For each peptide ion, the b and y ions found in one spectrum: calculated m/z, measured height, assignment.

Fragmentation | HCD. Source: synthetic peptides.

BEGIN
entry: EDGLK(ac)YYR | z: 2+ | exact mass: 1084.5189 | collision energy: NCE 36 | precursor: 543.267
(175.1190,31) = y1
(245.0768,4) = b2
(302.0983,5) = b3
(336.1792,6) = y4²⁺
(338.1823,38) = y2
(392.7213,1) = y5²⁺
(501.2456,97) = y3
(671.3511,100) = y4
(784.4352,9) = y5
(841.4567,36) = y6
(956.4836,9) = y7
END

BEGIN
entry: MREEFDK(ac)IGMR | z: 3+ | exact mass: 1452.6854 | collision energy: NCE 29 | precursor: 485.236
(175.1190,13) = y1
(238.6361,3) = y4²⁺
(288.1489,3) = b2
(306.1594,5) = y2
(323.6889,3) = y5²⁺
(363.1809,100) = y3
(417.1915,2) = b3
(476.2650,54) = y4
(489.7211,4) = b7²⁺
(546.2341,18) = b4
(646.3705,10) = y5
(661.8297,2) = y10²⁺
(693.3025,9) = b5
(761.3975,7) = y6
(808.3294,22) = b6
(978.4349,23) = b7
END

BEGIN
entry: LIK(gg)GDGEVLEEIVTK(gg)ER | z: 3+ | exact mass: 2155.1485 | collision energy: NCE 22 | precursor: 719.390
(175.1190,10) = y1
(227.1754,12) = b2
(304.1616,21) = y2
(324.1772,2) = y4²⁺
(373.7114,10) = y5²⁺
(430.2534,7) = y6²⁺
(463.7507,11) = b8²⁺
(469.3133,16) = b3
(494.7747,8) = y7²⁺
(520.2928,12) = b9²⁺
(546.2994,31) = y3
(559.2960,11) = y8²⁺
(584.8140,20) = b10²⁺
(615.8381,8) = y9²⁺
(641.3617,3) = b5
(647.3471,93) = y4
(649.3353,80) = b11²⁺
(665.3723,5) = y10²⁺
(705.8774,38) = b12²⁺
(746.4155,100) = y5
(755.4116,13) = b13²⁺
(805.9354,6) = b14²⁺
(827.4258,12) = b7
(844.4285,30) = y14²⁺
(859.4996,37) = y6
(926.4942,42) = b8
(927.0044,14) = b15²⁺
(965.4974,48) = y15²⁺
(988.5422,34) = y7
(991.5257,8) = b16²⁺
(1039.5782,20) = b9
(1117.5847,25) = y8
(1168.6208,12) = b10
(1230.6688,4) = y9
(1297.6635,28) = b11
(1410.7474,7) = b12
END

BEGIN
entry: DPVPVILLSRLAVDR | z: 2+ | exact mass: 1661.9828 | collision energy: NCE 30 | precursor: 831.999
(175.1190,6) = y1
(676.4246,4) = y12²⁺
(774.4852,100) = y14²⁺
(1373.8514,1) = b13
(1488.8784,3) = b14
END

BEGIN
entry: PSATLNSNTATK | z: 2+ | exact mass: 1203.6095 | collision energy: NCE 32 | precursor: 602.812
(147.1128,20) = y1
(185.0921,58) = b2
(248.1605,34) = y2
(256.1292,37) = b3
(319.1976,15) = y3
(357.1768,26) = b4
(420.2453,16) = y4
(424.7273,1) = y8²⁺
(470.2609,10) = b5
(534.2882,12) = y5
(584.3038,7) = b6
(621.3203,50) = y6
(671.3359,3) = b7
(735.3632,94) = y7
(785.3788,5) = b8
(848.4472,65) = y8
(886.4265,4) = b9
(949.4949,73) = y9
(957.4636,5) = b10
(1020.5320,80) = y10
(1058.5112,3) = b11
(1107.5641,100) = y11
END

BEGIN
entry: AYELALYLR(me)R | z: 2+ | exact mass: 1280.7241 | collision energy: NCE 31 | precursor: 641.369
(175.1190,100) = y1
(235.1077,81) = b2
(345.2357,3) = y2
(364.1503,78) = b3
(367.7372,5) = y5²⁺
(403.2558,17) = y6²⁺
(458.3198,5) = y3
(459.7978,96) = y7²⁺
(477.2344,24) = b4
(524.3191,34) = y8²⁺
(548.2715,25) = b5
(605.8508,20) = y9²⁺
(621.3831,18) = y4
(661.3555,14) = b6
(734.4672,19) = y5
(805.5043,24) = y6
(824.4189,12) = b7
(918.5883,13) = y7
(1107.6198,43) = b9
END